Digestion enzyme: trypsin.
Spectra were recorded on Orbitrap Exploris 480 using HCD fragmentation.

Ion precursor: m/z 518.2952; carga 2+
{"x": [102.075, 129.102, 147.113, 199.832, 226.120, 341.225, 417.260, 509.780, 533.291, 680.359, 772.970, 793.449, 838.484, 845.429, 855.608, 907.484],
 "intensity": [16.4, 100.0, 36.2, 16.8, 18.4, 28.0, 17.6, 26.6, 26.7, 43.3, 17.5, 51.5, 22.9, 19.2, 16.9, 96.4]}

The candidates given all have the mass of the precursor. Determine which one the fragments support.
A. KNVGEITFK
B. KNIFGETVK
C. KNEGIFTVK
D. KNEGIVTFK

B. b and y ions that find a matching peak: 3 for A, 5 for B, 3 for C and 3 for D.

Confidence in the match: near certain
Explained peaks:
y1: 147.113
y5: 533.291
y6: 680.359
y7: 793.449
y8: 907.484
y1-H2O: 129.102
b2-NH3: 226.120
parent-NH3^2: 509.780